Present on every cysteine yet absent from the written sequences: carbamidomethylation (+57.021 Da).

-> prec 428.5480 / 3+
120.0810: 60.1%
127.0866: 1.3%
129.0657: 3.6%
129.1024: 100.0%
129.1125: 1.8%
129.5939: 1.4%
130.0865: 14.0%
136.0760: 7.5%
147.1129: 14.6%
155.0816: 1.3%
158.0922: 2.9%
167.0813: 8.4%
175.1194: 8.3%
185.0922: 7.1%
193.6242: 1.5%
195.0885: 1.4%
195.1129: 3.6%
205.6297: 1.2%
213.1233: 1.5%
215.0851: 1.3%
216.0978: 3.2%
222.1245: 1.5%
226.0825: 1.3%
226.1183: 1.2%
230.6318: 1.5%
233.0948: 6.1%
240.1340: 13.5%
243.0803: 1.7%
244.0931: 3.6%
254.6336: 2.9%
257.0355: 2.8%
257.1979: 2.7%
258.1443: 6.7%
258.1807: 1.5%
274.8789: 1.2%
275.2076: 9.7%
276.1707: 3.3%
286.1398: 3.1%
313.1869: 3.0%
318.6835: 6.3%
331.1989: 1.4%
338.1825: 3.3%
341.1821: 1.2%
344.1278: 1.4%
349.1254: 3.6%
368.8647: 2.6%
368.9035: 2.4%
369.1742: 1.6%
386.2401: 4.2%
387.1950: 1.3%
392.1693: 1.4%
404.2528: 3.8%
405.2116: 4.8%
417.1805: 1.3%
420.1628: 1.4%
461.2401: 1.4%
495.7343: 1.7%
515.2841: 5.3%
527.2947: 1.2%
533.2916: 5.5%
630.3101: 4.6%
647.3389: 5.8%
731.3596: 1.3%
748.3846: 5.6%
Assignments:
- 147.1129: y1
- 275.2076: y2
- 404.2528: y3
- 533.2916: y4
- 647.3389: y5
- 748.3846: y6
- 276.1707: b2
- 405.2116: b3
- 129.1024: y1-H2O
- 130.0865: y1-NH3
- 257.1979: y2-H2O
- 258.1807: y2-NH3
- 129.5939: y2-NH3 2+
- 386.2401: y3-H2O
- 193.6242: y3-H2O 2+
- 515.2841: y4-H2O
- 258.1443: y4-H2O 2+
- 630.3101: y5-NH3
- 731.3596: y6-NH3
- 495.7343: y8-H2O 2+
- 215.0851: internal MT-H2O
- 216.0978: internal TN
- 226.0825: internal NE-H2O
- 233.0948: internal MT
- 244.0931: internal NE
- 120.0810: immonium F
Suggested sequence: FKEMTNEEKK (confidence 99%)
Elemental formula: C55H90N14O19S
Theoretical neutral mass: 1282.6227 Da
Bond coverage: 8 of 9
Protein: Uncharacterized protein (TDE_0688, Q73PV8)
Protein's organism: Treponema denticola
Observed mass: 1282.622 Da
Residues the ladder does not order: F1-K2

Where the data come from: Source species: Treponema denticola ATCC 35405. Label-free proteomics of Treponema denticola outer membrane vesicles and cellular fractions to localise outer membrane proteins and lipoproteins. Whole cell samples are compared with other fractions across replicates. Sample details: strain: ATCC 35405. Proteins were proteolysed with trypsin. Spectra were recorded on Q Exactive using HCD fragmentation.